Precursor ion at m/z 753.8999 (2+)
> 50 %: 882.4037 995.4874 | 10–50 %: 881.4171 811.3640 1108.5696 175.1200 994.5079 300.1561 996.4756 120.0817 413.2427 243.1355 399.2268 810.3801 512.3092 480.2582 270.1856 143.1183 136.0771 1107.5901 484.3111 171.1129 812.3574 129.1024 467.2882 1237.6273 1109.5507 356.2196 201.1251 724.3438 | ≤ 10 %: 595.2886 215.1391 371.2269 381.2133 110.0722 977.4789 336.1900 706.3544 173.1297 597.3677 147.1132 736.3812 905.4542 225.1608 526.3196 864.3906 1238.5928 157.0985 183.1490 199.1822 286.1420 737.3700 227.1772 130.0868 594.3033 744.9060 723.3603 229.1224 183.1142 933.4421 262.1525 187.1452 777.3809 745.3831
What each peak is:
175.1200,y1 +R
262.1525,y2 +S
480.2582,y4 +FA
595.2886,y5 +N[+0.9840]
811.3640,y7 +SE
882.4037,y8 +A
995.4874,y9 +I
1108.5696,y10 +L
1237.6273,y11 +E
157.0985,b2 +VG
270.1856,b3 +L
399.2268,b4 +E
512.3092,b5 +L
864.3906,y8-H2O
977.4789,y9-H2O
381.2133,b4-H2O
129.1024,a2
745.3831,p-NH3 2+
143.1183,internal GL-CO
171.1129,internal GL
199.1822,internal LI-CO
215.1391,internal LE-CO
227.1772,internal LI
243.1355,internal LE
300.1561,internal GLE
356.2196,internal LEL
413.2427,internal GLEL
120.0817,immonium F
Call: VGLELIASEN[+0.9840]FASR
Estimated probability: 95%
Mods: deamidation on N10; Calculated mass: 1505.7726 Da; Cleavages seen: 10 of 13; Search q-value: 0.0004; Protein: Serine hydroxymethyltransferase, cytosolic (SHMT1, P34896); Taxon: Homo sapiens; Order not fixed by the main ion series: V1-G2, S8-E9, F11-A12

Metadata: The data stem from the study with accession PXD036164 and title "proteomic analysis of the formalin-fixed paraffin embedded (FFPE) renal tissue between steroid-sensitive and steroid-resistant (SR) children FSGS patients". Taxonomy: Homo sapiens. Sample details: material: kidney biopsy, formalin-fixed paraffin-embedded; clinical group: focal segmental glomerulosclerosis (children). Proteins were subjected to digestion with trypsin. Fragmentation was carried out by HCD, with Q Exactive HF as the instrument.